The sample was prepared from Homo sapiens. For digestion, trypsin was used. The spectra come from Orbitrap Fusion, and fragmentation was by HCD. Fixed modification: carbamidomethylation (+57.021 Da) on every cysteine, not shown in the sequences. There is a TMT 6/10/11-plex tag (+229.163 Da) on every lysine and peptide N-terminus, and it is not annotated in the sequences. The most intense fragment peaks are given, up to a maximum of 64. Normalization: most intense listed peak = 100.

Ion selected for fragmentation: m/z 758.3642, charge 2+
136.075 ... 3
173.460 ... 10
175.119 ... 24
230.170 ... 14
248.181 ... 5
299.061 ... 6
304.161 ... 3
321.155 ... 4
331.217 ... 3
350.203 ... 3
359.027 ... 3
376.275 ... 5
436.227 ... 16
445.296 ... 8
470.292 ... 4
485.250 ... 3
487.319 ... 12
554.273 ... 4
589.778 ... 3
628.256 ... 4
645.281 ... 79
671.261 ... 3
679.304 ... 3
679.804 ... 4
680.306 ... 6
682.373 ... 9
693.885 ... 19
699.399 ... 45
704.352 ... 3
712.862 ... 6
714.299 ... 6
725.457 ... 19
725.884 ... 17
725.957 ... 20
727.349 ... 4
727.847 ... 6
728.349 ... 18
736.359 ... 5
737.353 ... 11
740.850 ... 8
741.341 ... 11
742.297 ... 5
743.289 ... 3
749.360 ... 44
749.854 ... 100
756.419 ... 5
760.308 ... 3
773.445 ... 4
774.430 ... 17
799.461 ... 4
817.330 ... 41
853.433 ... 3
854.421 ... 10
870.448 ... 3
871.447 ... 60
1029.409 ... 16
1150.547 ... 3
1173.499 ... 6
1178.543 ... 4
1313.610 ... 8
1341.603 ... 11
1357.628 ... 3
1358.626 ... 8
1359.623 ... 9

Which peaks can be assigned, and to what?
175.12 y1, 485.25 y3, 645.28 y4, 760.31 y5, 817.33 y6, 1029.41 y8, 331.22 b1, 487.32 b2, 699.40 b4, 756.42 b5, 871.45 b6, 436.23 b6++, 1178.54 b8, 589.78 b8++, 1341.60 b9, 321.16 y2-NH3, 628.26 y4-NH3, 743.29 y5-NH3, 470.29 b2-NH3, 682.37 b4-NH3, 853.43 b6-H2O, 854.42 b6-NH3, 1150.55 a8, 1313.61 a9, 749.36 precursor-H2O++, 749.85 precursor-NH3++, 136.08 Y immonium, 230.17 cleaved tag

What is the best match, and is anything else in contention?
TRPDGN(+0.98)CFYR (prob. 0.99)

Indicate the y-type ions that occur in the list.
y1, y3, y4, y5, y6 and y8.

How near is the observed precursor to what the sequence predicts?
The m/z calculates to 758.3642, so the error is 0.0 ppm.

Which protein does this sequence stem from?
Ubiquitin thioesterase OTUB1 (OTUB1, Q96FW1), residues 85 to 94.

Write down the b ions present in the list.
b1, b2, b4, b5, b6, b8 and b9.